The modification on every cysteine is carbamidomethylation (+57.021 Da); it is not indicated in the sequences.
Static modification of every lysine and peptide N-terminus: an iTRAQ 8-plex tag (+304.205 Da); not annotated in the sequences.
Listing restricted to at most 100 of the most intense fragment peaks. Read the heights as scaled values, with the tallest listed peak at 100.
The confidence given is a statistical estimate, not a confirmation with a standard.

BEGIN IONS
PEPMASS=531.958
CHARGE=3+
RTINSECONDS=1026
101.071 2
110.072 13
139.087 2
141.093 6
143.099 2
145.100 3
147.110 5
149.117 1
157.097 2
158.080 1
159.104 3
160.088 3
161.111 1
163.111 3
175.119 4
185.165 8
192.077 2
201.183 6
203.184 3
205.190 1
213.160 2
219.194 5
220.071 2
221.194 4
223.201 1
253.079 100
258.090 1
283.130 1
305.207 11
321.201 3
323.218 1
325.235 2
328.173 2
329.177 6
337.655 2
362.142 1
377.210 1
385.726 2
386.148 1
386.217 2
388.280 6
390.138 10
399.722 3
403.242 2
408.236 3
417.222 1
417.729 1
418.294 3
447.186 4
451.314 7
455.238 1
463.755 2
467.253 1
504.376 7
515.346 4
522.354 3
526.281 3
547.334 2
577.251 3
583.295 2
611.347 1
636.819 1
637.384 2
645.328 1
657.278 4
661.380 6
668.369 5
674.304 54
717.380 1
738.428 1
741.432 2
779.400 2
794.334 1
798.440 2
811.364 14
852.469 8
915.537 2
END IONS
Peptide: IENHQGCK
Assignment confidence: good, 90%
Close rivals: nothing close
Modified residues: only the fixed ones
Theoretical neutral mass: 1592.8554 Da
Intensity explained: 13%
Measured neutral mass: 1592.852 Da
Annotation: 110.072 -> immonium H, 451.314 -> y_1, 661.380 -> b_3, 668.369 -> y_3, 399.722 -> b_4^2, 526.281 -> parent-NH3^3, 418.294 -> b_1, 547.334 -> b_2, 798.440 -> b_4, 463.755 -> b_5^2, 101.071 -> immonium Q, 779.400 -> y_4-NH3, 467.253 -> y_5^2, 455.238 -> b_5-NH3^2, 611.347 -> y_2

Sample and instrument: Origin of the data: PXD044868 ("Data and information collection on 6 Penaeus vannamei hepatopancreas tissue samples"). The biological material was derived from Penaeus vannamei. Conditions of this sample: material: hepatopancreas; treatment: white spot syndrome virus infection; time: 12 h post infection. Protein cleavage by trypsin. Spectrometer: Q Exactive HF.